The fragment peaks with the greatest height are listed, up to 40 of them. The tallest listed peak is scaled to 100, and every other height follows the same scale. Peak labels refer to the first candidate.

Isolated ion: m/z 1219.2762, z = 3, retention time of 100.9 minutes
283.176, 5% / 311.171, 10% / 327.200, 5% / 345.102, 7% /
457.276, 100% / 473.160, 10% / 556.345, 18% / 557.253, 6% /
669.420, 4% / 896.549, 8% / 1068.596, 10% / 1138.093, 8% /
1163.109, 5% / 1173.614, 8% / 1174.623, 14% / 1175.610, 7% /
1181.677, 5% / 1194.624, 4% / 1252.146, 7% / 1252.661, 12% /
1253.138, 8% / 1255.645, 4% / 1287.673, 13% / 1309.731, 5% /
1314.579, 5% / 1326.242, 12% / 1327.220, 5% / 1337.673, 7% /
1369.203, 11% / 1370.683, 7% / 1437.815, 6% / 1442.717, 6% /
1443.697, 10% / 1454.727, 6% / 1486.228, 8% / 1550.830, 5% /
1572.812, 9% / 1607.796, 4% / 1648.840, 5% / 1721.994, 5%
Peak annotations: {"y5": 457.276, "y6": 556.345, "y7": 669.420, "y9": 896.549, "y11": 1068.596, "y12": 1181.677, "y13": 1309.731, "y14": 1437.815, "y21²⁺": 1138.093, "y22²⁺": 1194.624, "y23²⁺": 1252.146, "y24²⁺": 1287.673, "y25²⁺": 1369.203, "y26²⁺": 1442.717, "y27²⁺": 1486.228, "y29²⁺": 1607.796, "b3": 327.200, "b5": 557.253, "b23-NH3²⁺": 1314.579, "int VPGG": 311.171, "int NDD": 345.102, "int NDDQ": 473.160}
Proposed sequence: IVNDDQSFYADIYM(+15.99)EDGLIKQIGDNLIVPGGVK 0.99
Modified residues: oxidation on M14
Molecular formula: C163H255N39O54S
Mass error: -1.6 ppm
Explained intensity: 67%
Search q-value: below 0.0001
From protein: Dihydropyrimidinase-related protein 3 (DPYSL3, Q14195)
Residues: 24-56
Neutral mass: 3654.807 Da
Residues the ladder does not order: I1-N3, Y13-I19, G23-D24, N25-L26, P29-K33

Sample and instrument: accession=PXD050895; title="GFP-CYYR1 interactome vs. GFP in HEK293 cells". Derived from Homo sapiens. Recorded for this sample: strain: HEK293; material: cell lysate; extract: GFP-Trap affinity pull-down. The digest was prepared with trypsin. Acquisition details: instrument Q Exactive HF-X, fragmentation HCD.